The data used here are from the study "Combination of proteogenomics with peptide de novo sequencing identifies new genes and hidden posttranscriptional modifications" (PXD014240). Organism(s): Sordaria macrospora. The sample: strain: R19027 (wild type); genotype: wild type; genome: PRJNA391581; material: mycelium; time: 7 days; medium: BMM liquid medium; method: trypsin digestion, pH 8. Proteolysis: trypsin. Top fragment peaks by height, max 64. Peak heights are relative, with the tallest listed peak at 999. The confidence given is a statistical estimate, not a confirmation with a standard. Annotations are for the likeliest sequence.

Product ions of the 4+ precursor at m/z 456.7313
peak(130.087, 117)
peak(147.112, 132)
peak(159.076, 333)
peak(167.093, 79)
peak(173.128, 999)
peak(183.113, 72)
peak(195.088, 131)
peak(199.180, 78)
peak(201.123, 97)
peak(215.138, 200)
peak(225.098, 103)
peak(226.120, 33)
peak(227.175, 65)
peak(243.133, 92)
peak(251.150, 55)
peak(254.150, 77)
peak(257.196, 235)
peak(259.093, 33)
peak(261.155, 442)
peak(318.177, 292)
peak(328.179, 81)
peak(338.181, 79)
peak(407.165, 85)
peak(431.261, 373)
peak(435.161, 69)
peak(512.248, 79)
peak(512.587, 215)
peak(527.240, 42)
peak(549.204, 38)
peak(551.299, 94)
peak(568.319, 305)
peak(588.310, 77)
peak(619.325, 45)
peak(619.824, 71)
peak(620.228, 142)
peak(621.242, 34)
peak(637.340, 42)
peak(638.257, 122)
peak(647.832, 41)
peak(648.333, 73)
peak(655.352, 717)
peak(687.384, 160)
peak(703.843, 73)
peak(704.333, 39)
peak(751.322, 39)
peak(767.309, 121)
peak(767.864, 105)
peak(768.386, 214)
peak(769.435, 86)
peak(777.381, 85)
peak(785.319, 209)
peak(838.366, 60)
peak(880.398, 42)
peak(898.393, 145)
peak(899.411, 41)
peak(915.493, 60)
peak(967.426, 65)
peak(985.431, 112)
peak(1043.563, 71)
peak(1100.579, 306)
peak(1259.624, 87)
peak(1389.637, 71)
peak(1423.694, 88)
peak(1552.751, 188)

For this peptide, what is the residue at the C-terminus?
Residue: lysine (K).

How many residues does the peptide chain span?
Residues: 18.

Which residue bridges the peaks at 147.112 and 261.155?
Measured gap 114.043 versus residue mass 114.043: a match to asparagine (N).

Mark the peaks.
{"147.112": "y1", "261.155": "y2", "318.177": "y3", "431.261": "y4", "568.319": "y5", "655.352": "y6", "328.179": "y6²⁺", "1043.563": "y10", "1100.579": "y11", "619.325": "y12²⁺", "647.832": "y13²⁺", "1423.694": "y14", "1552.751": "y15", "159.076": "b2", "838.366": "b9", "130.087": "y1-NH3", "551.299": "y5-NH3", "637.340": "y6-H2O", "703.843": "y14-NH3²⁺", "767.864": "y15-H2O²⁺", "254.150": "b3-H2O", "167.093": "internal GH-CO", "173.128": "internal SI-CO", "183.113": "internal SI-H2O", "195.088": "internal GH", "201.123": "internal SI", "215.138": "internal IE-CO", "225.098": "internal SH", "243.133": "internal IE", "251.150": "internal HL", "259.093": "internal EE", "338.181": "internal ISH"}

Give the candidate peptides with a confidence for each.
* ASIEEGHGGAFISHLGNK: confident

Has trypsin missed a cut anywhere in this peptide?
Missed sites: 0.

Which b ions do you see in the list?
b2 and b9.